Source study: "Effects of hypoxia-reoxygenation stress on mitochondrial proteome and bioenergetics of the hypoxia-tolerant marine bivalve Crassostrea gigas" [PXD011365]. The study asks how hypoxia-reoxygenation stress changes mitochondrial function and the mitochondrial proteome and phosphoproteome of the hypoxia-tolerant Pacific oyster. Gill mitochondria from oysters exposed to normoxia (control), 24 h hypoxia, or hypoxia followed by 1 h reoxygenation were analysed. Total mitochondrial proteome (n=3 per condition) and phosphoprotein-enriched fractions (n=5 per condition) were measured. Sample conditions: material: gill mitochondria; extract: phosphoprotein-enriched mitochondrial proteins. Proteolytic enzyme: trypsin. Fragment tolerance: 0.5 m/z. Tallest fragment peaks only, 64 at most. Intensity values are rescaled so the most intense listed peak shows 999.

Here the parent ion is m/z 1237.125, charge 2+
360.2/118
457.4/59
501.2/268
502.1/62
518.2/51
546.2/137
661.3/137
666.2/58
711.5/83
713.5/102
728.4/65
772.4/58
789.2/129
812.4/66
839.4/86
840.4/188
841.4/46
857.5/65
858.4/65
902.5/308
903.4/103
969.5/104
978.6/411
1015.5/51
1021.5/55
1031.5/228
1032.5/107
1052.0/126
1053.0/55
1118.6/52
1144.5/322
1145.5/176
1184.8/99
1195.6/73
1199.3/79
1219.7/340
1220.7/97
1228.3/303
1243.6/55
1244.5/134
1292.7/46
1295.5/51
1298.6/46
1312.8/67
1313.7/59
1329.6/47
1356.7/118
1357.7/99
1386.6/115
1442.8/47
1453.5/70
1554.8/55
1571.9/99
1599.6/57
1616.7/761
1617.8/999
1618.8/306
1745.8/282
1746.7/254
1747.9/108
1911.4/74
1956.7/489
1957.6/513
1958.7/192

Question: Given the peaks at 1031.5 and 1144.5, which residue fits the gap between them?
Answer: The residue mass of leucine or isoleucine (L/I) is 113.1, which matches the gap of 113.0.

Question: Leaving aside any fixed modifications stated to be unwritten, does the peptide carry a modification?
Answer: No, none to report.

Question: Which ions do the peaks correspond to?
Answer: {"360.2": "y3", "546.2": "y5", "661.3": "y6", "789.2": "y7", "902.5": "y8", "1031.5": "y9", "1144.5": "y10", "1243.6": "y11", "1356.7": "y12", "1616.7": "y14", "1745.8": "y15", "978.6": "y17++", "1052.0": "y18++", "518.2": "b5", "728.4": "b7", "857.5": "b8", "1329.6": "b12", "1442.8": "b13", "1571.9": "b14", "772.4": "y7-NH3", "969.5": "y17-H2O++", "501.2": "b5-NH3", "839.4": "b8-H2O", "840.4": "b8-NH3", "1554.8": "b14-NH3", "1228.3": "prec-H2O++", "502.1": "b5-NH3 M+1", "841.4": "b8-NH3 M+1", "903.4": "y8 M+1", "1032.5": "y9 M+1", "1145.5": "y10 M+1", "1357.7": "y12 M+1", "1746.7": "y15 M+1"}

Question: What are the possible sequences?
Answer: QGANFPIEPYIVLELQDADGQR
Reliability: firm, 99%
Competing matches: none close